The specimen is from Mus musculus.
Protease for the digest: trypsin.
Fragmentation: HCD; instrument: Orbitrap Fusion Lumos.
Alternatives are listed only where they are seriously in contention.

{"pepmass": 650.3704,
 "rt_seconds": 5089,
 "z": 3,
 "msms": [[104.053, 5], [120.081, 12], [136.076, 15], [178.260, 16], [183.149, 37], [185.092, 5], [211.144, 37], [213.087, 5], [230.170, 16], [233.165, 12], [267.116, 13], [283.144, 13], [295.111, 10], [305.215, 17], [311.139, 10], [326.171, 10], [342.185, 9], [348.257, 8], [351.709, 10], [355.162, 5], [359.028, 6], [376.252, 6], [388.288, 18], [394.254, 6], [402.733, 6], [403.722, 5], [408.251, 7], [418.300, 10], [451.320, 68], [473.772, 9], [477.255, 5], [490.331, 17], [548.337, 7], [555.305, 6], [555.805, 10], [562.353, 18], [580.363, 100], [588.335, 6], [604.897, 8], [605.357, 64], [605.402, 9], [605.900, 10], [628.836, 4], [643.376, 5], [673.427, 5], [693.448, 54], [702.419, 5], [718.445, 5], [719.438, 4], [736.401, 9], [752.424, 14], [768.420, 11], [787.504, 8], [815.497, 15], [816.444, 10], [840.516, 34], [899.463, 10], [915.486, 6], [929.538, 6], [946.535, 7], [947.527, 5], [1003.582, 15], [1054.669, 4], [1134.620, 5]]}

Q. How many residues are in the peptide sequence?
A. 11 residues.

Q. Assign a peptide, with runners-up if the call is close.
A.
1. GK(+304.21)DPLMYFIEK(+304.21) | 0.90

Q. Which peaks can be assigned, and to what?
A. 104.053 -> imm M, 120.081 -> imm F, 136.076 -> imm Y, 183.149 -> internal PL-CO, 185.092 -> internal DP-CO, 211.144 -> internal PL, 213.087 -> internal DP, 267.116 -> internal MY-CO, 283.144 -> internal YF-CO, 295.111 -> internal MY, 305.215 -> tag ion, 311.139 -> internal YF, 326.171 -> internal DPL, 342.185 -> internal PLM, 351.709 -> b4^2, 408.251 -> b5^2, 451.320 -> y1, 473.772 -> b6^2, 490.331 -> b2, 548.337 -> internal K(+304.21)D, 555.305 -> b7^2, 562.353 -> y2-H2O, 580.363 -> y2, 588.335 -> b3-NH3, 605.357 -> b3, 628.836 -> b8^2, 693.448 -> y3, 787.504 -> a5, 815.497 -> b5, 840.516 -> y4, 946.535 -> b6, 1003.582 -> y5, 1134.620 -> y6

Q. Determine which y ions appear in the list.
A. y1, y2, y3, y4, y5 and y6.